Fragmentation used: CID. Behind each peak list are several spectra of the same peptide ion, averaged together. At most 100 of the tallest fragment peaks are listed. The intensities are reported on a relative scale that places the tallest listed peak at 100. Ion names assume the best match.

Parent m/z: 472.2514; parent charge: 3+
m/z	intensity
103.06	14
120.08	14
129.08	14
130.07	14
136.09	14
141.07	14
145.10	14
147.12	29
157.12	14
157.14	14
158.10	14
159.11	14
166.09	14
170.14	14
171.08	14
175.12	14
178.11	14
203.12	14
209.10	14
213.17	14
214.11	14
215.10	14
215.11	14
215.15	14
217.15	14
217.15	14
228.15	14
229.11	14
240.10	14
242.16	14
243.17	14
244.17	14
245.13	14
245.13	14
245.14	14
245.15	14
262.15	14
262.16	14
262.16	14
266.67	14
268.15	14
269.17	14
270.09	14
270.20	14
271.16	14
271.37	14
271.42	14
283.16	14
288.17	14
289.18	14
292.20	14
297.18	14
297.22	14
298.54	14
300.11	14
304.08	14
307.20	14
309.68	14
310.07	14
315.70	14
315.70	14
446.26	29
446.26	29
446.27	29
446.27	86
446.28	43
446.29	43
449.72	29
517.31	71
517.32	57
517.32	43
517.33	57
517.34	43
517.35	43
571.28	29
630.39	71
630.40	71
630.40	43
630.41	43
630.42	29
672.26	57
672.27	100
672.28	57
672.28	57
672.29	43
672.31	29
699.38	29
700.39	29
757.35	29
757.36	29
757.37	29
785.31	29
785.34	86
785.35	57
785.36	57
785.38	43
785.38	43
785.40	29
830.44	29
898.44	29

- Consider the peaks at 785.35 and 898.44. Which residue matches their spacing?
  Difference 113.09, in line with leucine or isoleucine (L/I) (residue mass 113.08).

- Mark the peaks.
  175.12 -> y1+ +R, 262.15 -> y2+ +S, 446.27 -> y4+ +AL, 517.31 -> y5+ +A, 630.40 -> y6+ +L, 315.70 -> y6++, 271.16 -> b3+ +RGG, 672.27 -> b8+, 785.35 -> b9+ +I, 898.44 -> b10+ +L, 449.72 -> b10++, 245.13 -> y2-NH3+, 307.20 -> y6-NH3++, 757.36 -> a9+

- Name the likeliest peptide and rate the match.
  RGGDGGDGILAALSR
Conf.: very strong

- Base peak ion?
  m/z 672.27: b8+, the first 8 residues (RGGDGGDG), charge 1+.

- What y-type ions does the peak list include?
  y1, y2, y4, y5 and y6.

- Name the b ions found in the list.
  b3, b8, b9 and b10.